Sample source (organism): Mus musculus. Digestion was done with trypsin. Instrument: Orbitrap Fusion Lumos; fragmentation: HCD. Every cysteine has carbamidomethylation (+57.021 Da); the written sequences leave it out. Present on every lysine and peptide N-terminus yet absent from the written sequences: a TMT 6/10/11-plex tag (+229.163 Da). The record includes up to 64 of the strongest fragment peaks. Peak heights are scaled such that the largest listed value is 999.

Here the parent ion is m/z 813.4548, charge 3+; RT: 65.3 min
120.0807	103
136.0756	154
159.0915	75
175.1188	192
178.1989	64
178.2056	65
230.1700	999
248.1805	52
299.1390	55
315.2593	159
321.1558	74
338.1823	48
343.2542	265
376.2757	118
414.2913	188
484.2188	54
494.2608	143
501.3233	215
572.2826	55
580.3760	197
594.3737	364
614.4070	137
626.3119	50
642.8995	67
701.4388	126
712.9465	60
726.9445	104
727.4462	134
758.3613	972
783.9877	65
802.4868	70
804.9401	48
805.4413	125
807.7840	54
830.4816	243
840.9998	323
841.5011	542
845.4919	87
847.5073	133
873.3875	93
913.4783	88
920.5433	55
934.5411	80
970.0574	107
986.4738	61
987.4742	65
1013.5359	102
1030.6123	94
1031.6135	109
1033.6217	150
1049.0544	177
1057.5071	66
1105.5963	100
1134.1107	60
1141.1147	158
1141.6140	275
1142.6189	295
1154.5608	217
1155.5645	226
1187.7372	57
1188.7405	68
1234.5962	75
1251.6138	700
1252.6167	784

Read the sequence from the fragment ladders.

The precursor sits at m/z 813.4548 with charge 3+, so the neutral mass is 2437.343 Da.

y ions: C-terminus first, starting mass water plus a proton (19.018):
y1 175.1188: +156.1010 = R
y2 338.1823: +163.0635 = Y
y4 572.2826: +234.1003 = a gap, perhaps A + Y, or F + S, or H + P
y5 758.3613: +186.0787 = W
y6 873.3875: +115.0262 = D
y7 986.4738: +113.0863 = L/I
y8 1057.5071: +71.0333 = A
y9 1154.5608: +97.0537 = P
y10 1251.6138: +97.0530 = P
The whole peptide (MH+) lies 1186.74 above the last y ion, matching an open gap

b series, N-terminal residue first, counted from a proton (1.007):
b1 343.2542: +342.2469 = L/I with the terminal +229.16
b2 414.2913: +71.0371 = A
b3 501.3233: +87.0320 = S
b4 614.4070: +113.0837 = L/I
b5 701.4388: +87.0318 = S
b6 830.4816: +129.0428 = E
b7 1187.7372: +357.2556 = K(+229.16)

Combined: LASLSEKPPALDW<gap 234.1003>YR. These steps give only the mass of each gap. I and L are not distinguished.

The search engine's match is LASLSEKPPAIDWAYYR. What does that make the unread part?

- AY: calculated 234.100, observed 234.1003
The whole peptide comes to 2437.341 Da, against 2437.343 measured.

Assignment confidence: secure
Labelled peaks: 136.08 -> Imm-Y, 159.09 -> Imm-W, 175.12 -> y1, 230.17 -> cleaved tag, 315.26 -> a1, 321.16 -> y2-17, 338.18 -> y2, 343.25 -> b1, 414.29 -> b2, 484.22 -> y3-17, 494.26 -> int(PPAID), 501.32 -> b3, 572.28 -> y4, 594.37 -> b7^2, 614.41 -> b4, 626.31 -> y10^2, 642.90 -> b8^2, 701.44 -> b5, 726.94 -> b10^2, 727.45 -> b10^2+i, 758.36 -> y5, 802.49 -> a6, 804.94 -> y11^2, 807.78 -> prec-17^3, 830.48 -> b6, 841.00 -> b12^2, 841.50 -> b12^2+i, 873.39 -> y6, 986.47 -> y7, 987.47 -> y7+i, 1057.51 -> y8, 1154.56 -> y9, 1155.56 -> y9+i, 1187.74 -> b7, 1188.74 -> b7+i, 1234.60 -> y10-17, 1251.61 -> y10, 1252.62 -> y10+i